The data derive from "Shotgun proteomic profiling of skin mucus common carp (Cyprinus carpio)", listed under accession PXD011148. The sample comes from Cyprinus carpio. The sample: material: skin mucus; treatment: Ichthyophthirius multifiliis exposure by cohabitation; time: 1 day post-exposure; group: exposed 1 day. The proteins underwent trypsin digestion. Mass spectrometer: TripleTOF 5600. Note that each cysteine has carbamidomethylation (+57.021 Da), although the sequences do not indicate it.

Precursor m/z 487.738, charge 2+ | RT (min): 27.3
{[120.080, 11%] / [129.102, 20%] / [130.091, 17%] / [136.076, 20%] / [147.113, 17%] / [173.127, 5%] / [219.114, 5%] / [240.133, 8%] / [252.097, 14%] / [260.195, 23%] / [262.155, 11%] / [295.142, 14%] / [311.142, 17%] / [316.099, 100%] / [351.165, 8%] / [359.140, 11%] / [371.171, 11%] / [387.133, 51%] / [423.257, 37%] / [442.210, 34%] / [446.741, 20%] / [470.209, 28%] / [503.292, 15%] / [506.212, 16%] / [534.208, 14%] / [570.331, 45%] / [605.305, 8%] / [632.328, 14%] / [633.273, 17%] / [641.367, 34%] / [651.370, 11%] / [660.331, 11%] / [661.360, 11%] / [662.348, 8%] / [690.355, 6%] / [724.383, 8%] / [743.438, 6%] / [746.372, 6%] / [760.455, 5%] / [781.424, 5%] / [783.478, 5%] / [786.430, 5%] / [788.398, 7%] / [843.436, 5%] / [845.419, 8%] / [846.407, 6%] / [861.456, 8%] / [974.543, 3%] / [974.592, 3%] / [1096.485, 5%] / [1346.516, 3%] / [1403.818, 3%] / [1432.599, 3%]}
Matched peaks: 316.099 is b3-H2O, 387.133 is b4-H2O, 570.331 is y4, 423.257 is y3, 641.367 is y5, 260.195 is y2, 136.076 is immonium Y, 129.102 is y1-H2O, 147.113 is y1, 534.208 is b5-H2O, 120.080 is immonium F, 845.419 is y7, 788.398 is y6, 219.114 is AF internal, 781.424 is y7-CH4SO
Match: EGM(+15.99)AFYLK - very high
Modifications: oxidation on M3
Chemical formula: C45H67N9O13S
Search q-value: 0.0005
Protein match: Uncharacterized protein lgals4 isoform X3 (lgals4, A0A9R0BDJ3)